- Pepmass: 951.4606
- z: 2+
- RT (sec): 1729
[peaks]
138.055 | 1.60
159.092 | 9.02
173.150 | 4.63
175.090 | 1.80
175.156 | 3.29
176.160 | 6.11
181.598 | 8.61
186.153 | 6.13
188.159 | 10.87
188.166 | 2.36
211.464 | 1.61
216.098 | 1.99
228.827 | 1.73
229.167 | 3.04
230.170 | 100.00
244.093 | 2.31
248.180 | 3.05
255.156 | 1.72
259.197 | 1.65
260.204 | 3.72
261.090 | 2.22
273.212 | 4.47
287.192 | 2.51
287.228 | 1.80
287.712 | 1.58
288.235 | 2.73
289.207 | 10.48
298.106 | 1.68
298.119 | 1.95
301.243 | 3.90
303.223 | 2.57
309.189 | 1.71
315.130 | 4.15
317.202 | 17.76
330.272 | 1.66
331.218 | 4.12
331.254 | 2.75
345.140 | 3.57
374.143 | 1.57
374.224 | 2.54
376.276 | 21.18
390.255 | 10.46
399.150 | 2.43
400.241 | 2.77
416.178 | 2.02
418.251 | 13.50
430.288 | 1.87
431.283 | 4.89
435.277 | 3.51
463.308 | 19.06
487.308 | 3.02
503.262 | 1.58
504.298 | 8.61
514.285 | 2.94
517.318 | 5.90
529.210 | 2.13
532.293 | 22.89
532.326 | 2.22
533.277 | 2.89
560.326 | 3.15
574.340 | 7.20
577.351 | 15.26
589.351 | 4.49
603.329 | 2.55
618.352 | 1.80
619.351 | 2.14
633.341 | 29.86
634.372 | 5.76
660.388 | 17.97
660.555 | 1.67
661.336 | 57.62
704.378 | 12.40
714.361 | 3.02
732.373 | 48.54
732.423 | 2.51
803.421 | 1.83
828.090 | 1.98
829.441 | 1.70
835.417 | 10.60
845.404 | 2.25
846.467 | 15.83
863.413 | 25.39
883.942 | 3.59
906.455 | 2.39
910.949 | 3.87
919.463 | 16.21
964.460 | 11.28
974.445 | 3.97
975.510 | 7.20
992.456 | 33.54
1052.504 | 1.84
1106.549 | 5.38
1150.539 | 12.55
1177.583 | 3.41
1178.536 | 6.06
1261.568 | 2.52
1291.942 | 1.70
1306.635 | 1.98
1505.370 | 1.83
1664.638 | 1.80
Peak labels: 159.092 = imm(W), 216.098 = internal TN, 230.170 = intact tag, 244.093 = internal NE, 261.090 = internal ME, 289.207 = a1, 315.130 = internal NEA, 317.202 = b1, 345.140 = internal TNE, 376.276 = y1, 390.255 = a2, 400.241 = b2-H2O, 416.178 = internal TNEA, 418.251 = b2, 463.308 = y2, 504.298 = a3, 514.285 = b3-H2O, 532.293 = b3, 560.326 = y3-NH3, 577.351 = y3, 633.341 = a4, 660.388 = y4-CH4SO, 661.336 = b4, 704.378 = a5, 714.361 = b5-H2O, 732.373 = b5, 835.417 = a6, 845.404 = b6-H2O, 846.467 = y5-CH4SO, 863.413 = b6, 919.463 = parent-CH4SO²⁺, 964.460 = a7, 974.445 = b7-H2O, 975.510 = y6-CH4SO, 992.456 = b7, 1106.549 = y7-CH4SO, 1150.539 = a8, 1177.583 = y8-CH4SO, 1178.536 = b8, 1261.568 = b9-CH4SO, 1306.635 = y9-CH4SO
Shortlist:
1. [TMT6plex]-STNEAMEWM[Oxidation]NSK[TMT6plex] (99%)
Mods: a TMT 6/10/11-plex tag on the N-terminus, oxidation on M9 and a TMT 6/10/11-plex tag on K12; Monoisotopic mass: 1900.9065 Da; Error: +0.1 ppm; Matched intensity: 77%; Backbone bonds with an ion: 11 of 11; From protein: Heat shock 70 kDa protein 4 (Hspa4, O88600); Organism: Rattus norvegicus; Observed mass: 1900.907 Da; Order not fixed by the main ion series: none

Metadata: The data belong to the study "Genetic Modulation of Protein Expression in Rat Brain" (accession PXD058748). Origin (species): Rattus norvegicus. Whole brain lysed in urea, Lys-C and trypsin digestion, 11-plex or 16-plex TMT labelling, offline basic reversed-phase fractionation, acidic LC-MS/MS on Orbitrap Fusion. The sample: material: whole brain. enzyme=trypsin. The peptide ions were fragmented by HCD; the mass spectrometer was Orbitrap Fusion.